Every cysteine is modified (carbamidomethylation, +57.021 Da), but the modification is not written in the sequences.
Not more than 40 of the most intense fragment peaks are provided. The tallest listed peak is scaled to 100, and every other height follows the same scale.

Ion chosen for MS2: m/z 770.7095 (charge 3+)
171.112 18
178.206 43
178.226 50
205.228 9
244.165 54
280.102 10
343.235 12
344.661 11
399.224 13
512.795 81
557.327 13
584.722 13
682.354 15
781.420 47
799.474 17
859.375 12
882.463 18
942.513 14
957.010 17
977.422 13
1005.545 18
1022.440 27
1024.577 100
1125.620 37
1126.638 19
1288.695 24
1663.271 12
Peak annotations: b_2 = 171.11 | y_2 = 244.17 | y_3 = 343.24 | b_4 = 399.22 | y_8 2+ = 512.80 | y_5 = 557.33 | PQK[+114.0429]VD internal = 682.35 | PQK[+114.0429]VDV internal = 781.42 | y_6 = 799.47 | b_8 = 859.38 | b_9 = 1022.44 | y_8 = 1024.58 | y_9 = 1125.62 | y_10 = 1288.70
Leading candidate: LGLDSEEDYYTPQK[+114.0429]VDVPK
Estimated confidence: 0.99
PTMs: a diglycine remnant of ubiquitin on K14; Formula: C102H156N24O37; Precursor mass error: +0.2 ppm; Share of listed intensity explained: 66%; Backbone bonds with an ion: 10 of 18; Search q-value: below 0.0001; Protein: Serine/threonine-protein kinase Nek9 (NEK9, Q8TD19); Precursor neutral mass: 2309.107 Da; Order not fixed by the main ion series: L1-G2, L3-D4, S5-D8, P12-Q13, V15-D16, P18-K19

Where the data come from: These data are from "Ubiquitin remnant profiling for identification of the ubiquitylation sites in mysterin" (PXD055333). The sample is from Homo sapiens. Recorded for this sample: strain: HEK293T; material: cells; genotype: mysterin wild type overexpression; extract: K-ε-GG ubiquitin remnant peptide enrichment. Digest: trypsin. Setup: Orbitrap Fusion Lumos, HCD.